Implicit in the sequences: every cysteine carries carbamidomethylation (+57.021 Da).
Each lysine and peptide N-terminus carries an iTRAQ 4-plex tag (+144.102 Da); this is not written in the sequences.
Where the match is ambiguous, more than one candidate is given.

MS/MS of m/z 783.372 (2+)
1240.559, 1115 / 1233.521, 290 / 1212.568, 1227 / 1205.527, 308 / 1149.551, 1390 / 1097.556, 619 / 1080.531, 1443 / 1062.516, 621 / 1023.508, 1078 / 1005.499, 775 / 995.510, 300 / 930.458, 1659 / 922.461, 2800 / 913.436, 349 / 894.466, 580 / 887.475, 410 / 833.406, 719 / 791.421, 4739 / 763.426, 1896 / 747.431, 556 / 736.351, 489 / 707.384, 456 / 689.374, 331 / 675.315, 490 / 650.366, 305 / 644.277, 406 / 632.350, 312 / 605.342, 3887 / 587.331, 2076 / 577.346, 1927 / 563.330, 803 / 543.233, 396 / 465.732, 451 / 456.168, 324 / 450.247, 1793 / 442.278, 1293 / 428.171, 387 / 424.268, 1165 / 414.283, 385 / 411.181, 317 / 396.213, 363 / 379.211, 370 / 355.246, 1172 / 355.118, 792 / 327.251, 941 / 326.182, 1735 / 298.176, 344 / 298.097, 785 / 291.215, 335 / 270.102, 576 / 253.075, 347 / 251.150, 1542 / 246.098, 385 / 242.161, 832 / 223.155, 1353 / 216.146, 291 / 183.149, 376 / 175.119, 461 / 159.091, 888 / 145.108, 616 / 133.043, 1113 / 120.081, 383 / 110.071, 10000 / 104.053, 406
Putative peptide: PLSYWMTGCHLG, 0.99
Modifications: only the fixed ones | Formula: C68[13C]3H104N17[15N]O18S2 | Share of listed intensity explained: 77% | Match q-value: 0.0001 | Protein match: Lysozyme-like protein 6 (Lyzl6, Q9DA11) | Measured neutral mass: 1564.729 Da | Order not shown by the fragments: H10-G12
Assigned peaks: 110.071 (immonium H), 791.421 (b5), 605.342 (b4), 922.461 (b6), 587.331 (b4-H2O), 577.346 (a4), 763.426 (a5), 326.182 (y3), 251.150 (internal HL), 1080.531 (b8), 223.155 (internal HL-CO), 442.278 (b3), 1212.568 (a9), 355.246 (b2), 424.268 (b3-H2O), 1240.559 (b9), 133.043 (immonium C(cam)), 1023.508 (b7), 327.251 (a2), 159.091 (immonium W), 242.161 (b1), 355.118 (internal GCH), 298.097 (internal CH), 1005.499 (b7-H2O), 1062.516 (b8-H2O), 145.108 (tag ion), 894.466 (a6), 270.102 (internal CH-CO), 644.277 (y6), 104.053 (immonium M), 543.233 (y5), 414.283 (a3), 456.168 (internal TGCH), 411.181 (internal CHL), 995.510 (a7)

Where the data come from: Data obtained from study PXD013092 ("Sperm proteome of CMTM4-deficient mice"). This sample is of Mus musculus origin. Digestion protease: trypsin. Instrument of acquisition: Q Exactive.